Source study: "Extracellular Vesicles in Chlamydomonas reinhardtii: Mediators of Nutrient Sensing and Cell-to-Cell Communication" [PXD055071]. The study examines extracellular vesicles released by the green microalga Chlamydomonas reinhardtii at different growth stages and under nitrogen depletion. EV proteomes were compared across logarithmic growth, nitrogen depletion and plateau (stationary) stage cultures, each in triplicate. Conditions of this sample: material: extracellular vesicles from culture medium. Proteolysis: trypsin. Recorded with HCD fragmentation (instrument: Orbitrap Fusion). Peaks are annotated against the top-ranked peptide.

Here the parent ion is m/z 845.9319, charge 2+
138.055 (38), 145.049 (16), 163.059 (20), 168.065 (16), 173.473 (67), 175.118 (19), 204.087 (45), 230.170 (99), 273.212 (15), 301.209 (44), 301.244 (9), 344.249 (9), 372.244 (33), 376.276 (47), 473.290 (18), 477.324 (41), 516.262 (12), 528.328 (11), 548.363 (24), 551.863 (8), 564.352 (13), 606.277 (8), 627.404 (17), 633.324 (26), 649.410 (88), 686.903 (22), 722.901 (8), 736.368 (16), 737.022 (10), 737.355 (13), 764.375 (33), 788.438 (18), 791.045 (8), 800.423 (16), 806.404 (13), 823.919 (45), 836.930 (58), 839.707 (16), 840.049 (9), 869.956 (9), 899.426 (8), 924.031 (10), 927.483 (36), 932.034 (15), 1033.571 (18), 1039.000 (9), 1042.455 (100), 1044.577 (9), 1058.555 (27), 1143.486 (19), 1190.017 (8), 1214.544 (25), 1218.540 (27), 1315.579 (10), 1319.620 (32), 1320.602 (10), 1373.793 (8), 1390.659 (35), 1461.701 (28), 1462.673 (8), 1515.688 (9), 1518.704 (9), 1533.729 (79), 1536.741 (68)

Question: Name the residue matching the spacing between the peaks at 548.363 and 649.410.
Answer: The two peaks differ by 101.047; this matches threonine (T), residue mass 101.048.

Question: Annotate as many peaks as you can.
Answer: 230.17: cleaved tag, 273.21: a1, 301.21: b1, 344.25: a2, 372.24: b2, 376.28: y1, 473.29: b3, 477.32: y2, 548.36: y3, 633.32: b4, 649.41: y4, 736.37: a5, 764.38: b5, 836.93: precursor-H2O(2+), 1042.46: b7, 1058.56: y7, 1143.49: b8, 1214.54: b9, 1315.58: b10, 1319.62: y9, 1390.66: y10

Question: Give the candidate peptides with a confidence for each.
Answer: [TMT6plex]-AATC[Carbamidomethyl]MYDTATK[TMT6plex]
Assignment confidence: confident, 99%
Next best: none in contention

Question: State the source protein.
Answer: EGF-like domain-containing protein (CHLRE_15g635950v5, A0A2K3CWF9), residues 231 to 241.